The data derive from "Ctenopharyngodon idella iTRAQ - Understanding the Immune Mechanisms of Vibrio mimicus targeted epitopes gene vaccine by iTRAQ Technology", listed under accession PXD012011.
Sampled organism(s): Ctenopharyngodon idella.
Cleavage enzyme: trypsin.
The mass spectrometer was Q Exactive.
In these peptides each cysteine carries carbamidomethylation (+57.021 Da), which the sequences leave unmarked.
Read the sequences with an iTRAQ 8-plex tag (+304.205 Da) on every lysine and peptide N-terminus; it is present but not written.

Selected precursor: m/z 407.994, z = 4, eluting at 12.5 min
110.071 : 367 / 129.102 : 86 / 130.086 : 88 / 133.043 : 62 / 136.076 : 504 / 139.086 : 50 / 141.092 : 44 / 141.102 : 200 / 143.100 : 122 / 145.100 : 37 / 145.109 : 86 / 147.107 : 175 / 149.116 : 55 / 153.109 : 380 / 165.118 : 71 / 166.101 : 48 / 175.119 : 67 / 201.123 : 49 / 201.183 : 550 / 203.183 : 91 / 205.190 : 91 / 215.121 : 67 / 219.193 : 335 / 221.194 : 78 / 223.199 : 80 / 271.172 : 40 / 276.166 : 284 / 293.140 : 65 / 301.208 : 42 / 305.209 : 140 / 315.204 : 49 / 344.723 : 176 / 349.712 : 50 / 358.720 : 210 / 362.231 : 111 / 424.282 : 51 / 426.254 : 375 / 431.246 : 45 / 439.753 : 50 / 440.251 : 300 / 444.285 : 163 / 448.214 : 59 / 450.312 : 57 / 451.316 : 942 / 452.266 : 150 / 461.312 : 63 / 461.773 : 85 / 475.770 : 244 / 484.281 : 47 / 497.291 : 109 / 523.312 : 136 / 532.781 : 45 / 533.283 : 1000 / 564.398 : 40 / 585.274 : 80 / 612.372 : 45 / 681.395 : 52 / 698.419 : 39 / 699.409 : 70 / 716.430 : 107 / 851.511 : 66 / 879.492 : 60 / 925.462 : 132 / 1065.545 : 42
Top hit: RPASYADIK
Match confidence: 99%
Alternatives: none
Modified residues: only the fixed ones; Molecular formula: C59[13C]14H121N19[15N]2O20; Theoretical neutral mass: 1627.9507 Da; Matched intensity: 41%; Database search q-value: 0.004; Precursor neutral mass: 1627.947 Da; Order not fixed by the main ion series: P2-A3
Peak annotations: y1 (451.316), y2 (564.398), b1 (461.312), b3 2+ (315.204), b4 (716.430), b4 2+ (358.720), b5 (879.492), b5 2+ (440.251), b6 2+ (475.770), b7 2+ (533.283), b2-NH3 2+ (271.172), b3-NH3 (612.372), b4-H2O (698.419), b4-NH3 (699.409), b4-H2O 2+ (349.712), b5-H2O 2+ (431.246), immonium Y (136.076), cleaved tag (305.209)